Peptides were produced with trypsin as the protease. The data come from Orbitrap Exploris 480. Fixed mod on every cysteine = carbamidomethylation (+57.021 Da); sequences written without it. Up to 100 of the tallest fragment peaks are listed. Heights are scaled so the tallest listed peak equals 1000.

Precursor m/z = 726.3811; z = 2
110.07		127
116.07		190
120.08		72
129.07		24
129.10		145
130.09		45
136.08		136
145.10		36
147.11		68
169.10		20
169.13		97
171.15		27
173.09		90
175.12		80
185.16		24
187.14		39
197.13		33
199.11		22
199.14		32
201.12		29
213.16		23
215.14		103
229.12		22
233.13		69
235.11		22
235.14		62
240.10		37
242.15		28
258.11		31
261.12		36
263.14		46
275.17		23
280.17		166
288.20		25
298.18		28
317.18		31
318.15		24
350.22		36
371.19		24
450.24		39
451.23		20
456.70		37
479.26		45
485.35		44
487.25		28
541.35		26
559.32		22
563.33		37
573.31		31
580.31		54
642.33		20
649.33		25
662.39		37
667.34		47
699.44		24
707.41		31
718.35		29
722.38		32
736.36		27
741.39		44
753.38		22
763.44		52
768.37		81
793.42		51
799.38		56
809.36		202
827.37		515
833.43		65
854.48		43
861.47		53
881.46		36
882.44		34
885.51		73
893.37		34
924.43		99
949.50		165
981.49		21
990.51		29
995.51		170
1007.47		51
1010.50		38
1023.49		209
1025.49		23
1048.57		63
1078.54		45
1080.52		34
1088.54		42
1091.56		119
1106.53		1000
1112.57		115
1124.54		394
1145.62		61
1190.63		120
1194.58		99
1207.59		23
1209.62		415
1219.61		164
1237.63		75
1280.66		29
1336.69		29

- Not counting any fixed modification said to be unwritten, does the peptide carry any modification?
  No reportable modification.

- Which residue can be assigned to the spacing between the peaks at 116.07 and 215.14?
  Peak-to-peak difference 99.07; matches valine (V), residue mass 99.07.

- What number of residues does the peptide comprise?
  Residues: 13.

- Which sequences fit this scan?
  VLHETSCPVTIVP
Chance of being right: 99%

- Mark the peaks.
  116.07  y1
215.14  y2
213.16  b2
350.22  b3
479.26  b4
580.31  b5
667.34  b6
827.37  b7
924.43  b8
1023.49  b9
1124.54  b10
1237.63  b11
1336.69  b12
197.13  y2-H2O
649.33  b6-H2O
809.36  b7-H2O
1106.53  b10-H2O
1219.61  b11-H2O
185.16  a2
799.38  a7
201.12  int. VT
280.17  int. PVT-H2O
298.18  int. PVT
110.07  imm(H)

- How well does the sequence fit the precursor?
  -0.9 ppm, based on a calculated m/z of 726.3818.

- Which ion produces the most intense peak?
  It is b10-H2O at m/z 1106.53: the first 10 residues (VLHETSCPVT), charge 1+ after loss of water.